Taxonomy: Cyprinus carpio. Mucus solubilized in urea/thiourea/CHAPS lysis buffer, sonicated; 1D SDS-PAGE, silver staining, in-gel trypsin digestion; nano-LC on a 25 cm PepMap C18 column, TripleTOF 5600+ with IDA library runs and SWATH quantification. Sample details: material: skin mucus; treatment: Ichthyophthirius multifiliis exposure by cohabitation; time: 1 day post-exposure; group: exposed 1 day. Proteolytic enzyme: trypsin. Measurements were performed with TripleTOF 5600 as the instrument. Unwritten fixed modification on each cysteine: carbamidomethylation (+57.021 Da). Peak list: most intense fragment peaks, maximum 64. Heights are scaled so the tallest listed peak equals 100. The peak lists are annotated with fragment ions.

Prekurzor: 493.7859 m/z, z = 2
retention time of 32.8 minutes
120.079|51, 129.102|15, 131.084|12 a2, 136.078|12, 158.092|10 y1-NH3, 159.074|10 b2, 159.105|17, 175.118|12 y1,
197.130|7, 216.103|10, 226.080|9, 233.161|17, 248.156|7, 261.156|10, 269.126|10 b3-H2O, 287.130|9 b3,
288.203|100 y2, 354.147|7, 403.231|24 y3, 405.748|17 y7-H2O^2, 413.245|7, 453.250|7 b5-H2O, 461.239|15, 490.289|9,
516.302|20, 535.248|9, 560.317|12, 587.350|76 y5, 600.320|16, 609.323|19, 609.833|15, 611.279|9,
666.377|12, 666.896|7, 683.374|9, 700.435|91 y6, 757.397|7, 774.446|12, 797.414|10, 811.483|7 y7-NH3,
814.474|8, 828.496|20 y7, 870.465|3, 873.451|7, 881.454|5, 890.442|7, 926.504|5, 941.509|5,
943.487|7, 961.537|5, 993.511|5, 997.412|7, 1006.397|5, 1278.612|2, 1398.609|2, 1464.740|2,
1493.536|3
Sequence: ASQLAIDIR
Estimated confidence: 99%
Elemental formula: C42H75N13O14
Calculated monoisotopic mass: 985.5556 Da
Matched intensity: 49%
Backbone bonds with an ion: 6 of 8
Observed mass: 985.557 Da